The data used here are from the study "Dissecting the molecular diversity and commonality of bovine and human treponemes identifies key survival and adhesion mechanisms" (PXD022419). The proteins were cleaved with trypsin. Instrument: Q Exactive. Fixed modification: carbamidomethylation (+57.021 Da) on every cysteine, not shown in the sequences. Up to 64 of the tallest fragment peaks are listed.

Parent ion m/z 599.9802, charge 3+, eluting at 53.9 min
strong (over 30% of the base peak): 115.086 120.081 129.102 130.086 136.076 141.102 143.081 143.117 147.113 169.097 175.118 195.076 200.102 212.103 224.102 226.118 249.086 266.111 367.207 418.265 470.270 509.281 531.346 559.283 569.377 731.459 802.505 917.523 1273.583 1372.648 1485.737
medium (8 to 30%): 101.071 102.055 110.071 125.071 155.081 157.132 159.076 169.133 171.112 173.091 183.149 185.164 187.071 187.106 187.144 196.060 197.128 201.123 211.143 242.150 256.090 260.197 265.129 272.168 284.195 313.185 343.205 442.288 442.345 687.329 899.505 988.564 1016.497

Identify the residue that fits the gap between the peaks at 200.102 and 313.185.
For a gap of 113.083, the match is leucine or isoleucine (L/I), with residue mass 113.084.

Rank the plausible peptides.
AAGLLVAADRWDSEAPR - firm, 99%

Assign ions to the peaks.
imm E (102.06), a2 (115.09), b2-H2O (125.07), b2 (143.08), y1 (175.12), b3 (200.10), AGL internal (242.15), y2 (272.17), GLL internal (284.20), b4 (313.19), y3 (343.21), y5 (559.28), y8 (1016.50), y11 (1273.58), y12 (1372.65), y13 (1485.74)